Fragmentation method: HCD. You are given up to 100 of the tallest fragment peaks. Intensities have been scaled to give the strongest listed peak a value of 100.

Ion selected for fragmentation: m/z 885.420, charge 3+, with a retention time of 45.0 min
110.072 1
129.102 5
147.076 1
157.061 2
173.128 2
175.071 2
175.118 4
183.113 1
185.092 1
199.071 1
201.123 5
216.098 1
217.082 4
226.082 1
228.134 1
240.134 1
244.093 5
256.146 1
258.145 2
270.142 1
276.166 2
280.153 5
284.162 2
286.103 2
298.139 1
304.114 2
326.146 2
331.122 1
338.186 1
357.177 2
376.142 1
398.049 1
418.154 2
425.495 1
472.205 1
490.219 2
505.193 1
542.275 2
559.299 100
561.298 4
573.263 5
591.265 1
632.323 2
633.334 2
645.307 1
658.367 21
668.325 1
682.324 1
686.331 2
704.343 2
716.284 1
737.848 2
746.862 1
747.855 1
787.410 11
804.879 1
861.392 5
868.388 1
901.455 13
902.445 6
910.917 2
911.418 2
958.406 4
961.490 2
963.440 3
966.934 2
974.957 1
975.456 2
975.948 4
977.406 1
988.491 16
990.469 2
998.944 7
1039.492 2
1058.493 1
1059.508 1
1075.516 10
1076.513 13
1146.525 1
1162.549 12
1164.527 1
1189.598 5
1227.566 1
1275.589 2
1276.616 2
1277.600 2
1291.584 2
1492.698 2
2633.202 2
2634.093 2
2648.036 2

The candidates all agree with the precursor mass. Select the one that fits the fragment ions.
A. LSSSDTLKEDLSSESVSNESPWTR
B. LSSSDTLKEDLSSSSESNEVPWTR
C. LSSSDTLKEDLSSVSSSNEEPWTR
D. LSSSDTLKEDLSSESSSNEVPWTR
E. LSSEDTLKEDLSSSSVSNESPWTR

Answer: D (LSSSDTLKEDLSSESSSNEVPWTR). Matched b and y ions stand at 20 for A, 21 for B, 16 for C, 25 for D and 10 for E.

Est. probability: 99%
Peak identities: {"559.299": "y4", "658.367": "y5", "988.491": "y8", "1076.513": "b10", "901.455": "y7", "1162.549": "y10", "787.410": "y6", "1075.516": "y9", "998.944": "b19^2", "1189.598": "b11", "201.123": "b2", "244.093": "int(NE)", "280.153": "y4^2", "975.948": "y17^2", "175.118": "y1", "217.082": "int(DT)", "286.103": "int(SDT-H2O)", "542.275": "y4-NH3", "704.343": "b7", "490.219": "b5", "1291.584": "y11", "173.128": "a2", "1492.698": "b14", "157.061": "int(SS-H2O)", "1276.616": "b12", "258.145": "int(KE)", "276.166": "y2", "418.154": "int(SSNE)", "175.071": "int(SS)", "737.848": "b14-H2O^2", "304.114": "int(SDT)", "961.490": "b9", "357.177": "b4-H2O", "686.331": "b7-H2O", "226.082": "int(NE-H2O)", "199.071": "int(DT-H2O)", "270.142": "b3-H2O", "1227.566": "y22^2", "682.324": "b13^2", "868.388": "b17-H2O^2", "1058.493": "b10-H2O", "216.098": "int(NE-CO)", "591.265": "b6", "746.862": "b14^2", "183.113": "b2-H2O", "331.122": "int(SNE)", "472.205": "b5-H2O", "240.134": "int(KE-H2O)", "147.076": "int(SS-CO)"}